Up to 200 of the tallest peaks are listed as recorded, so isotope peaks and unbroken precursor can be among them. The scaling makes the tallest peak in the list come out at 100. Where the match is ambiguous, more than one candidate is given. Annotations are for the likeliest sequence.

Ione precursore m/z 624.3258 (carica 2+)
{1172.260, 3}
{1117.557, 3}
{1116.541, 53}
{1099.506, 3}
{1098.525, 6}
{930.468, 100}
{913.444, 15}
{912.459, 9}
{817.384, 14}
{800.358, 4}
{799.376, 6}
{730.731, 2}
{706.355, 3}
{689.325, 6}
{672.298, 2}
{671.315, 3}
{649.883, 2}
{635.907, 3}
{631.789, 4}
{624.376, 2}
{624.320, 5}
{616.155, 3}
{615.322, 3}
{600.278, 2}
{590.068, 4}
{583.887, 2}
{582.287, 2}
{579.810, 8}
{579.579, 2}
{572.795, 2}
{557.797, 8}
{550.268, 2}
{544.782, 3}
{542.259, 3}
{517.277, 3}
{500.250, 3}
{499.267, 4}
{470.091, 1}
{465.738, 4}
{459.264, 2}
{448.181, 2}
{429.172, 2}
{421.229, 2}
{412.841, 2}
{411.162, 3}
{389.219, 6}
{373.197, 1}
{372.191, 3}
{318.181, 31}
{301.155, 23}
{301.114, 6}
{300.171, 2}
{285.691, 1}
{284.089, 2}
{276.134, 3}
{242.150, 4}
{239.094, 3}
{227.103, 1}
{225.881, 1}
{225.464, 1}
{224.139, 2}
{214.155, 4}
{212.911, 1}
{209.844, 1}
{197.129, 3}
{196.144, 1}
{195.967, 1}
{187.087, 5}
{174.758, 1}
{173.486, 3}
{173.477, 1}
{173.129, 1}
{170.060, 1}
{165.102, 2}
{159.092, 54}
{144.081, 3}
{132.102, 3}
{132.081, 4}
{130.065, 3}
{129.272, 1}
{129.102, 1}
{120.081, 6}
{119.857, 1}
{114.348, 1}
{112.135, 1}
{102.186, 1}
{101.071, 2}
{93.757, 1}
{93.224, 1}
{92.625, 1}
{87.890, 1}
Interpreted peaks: 132.102 = y1 | 318.181 = y2 | 242.150 = b2 | 389.219 = b3 | 517.277 = b4 | 689.325 = b6 | 817.384 = b7 | 930.468 = b8 | 1116.541 = b9 | 300.171 = y2-H2O | 224.139 = b2-H2O | 372.191 = b3-NH3 | 499.267 = b4-H2O | 500.250 = b4-NH3 | 671.315 = b6-H2O | 672.298 = b6-NH3 | 799.376 = b7-H2O | 800.358 = b7-NH3 | 912.459 = b8-H2O | 913.444 = b8-NH3 | 101.071 = a1 | 214.155 = a2 | 615.322 = precursor-H2O++ | 624.320 = precursor++ | 276.134 = internal FQ | 301.114 = internal QGD | 429.172 = internal QGDQ | 448.181 = internal FQGD | 120.081 = immonium F | 159.092 = immonium W | 373.197 = b3-NH3 M+1
Leading candidate: QLFQGDQIWL - 99%
Chemical formula: C59H86N14O16
Matched intensity: 70%
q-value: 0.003
Organism: Homo sapiens
Residues the ladder does not order: Q1-L2, G5-D6

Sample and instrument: The analysed material came from Homo sapiens. Sample conditions: run type: fraction series; strain: SK-N-MC expressing HLA-A*02:01; material: cells; health: Ewing sarcoma; treatment: untreated; extract: HLA class I peptides (bb7.2 immunoprecipitation); fraction: 10. Peptides analyzed as is, no protease digest. Measurements were performed with Orbitrap Fusion as the instrument.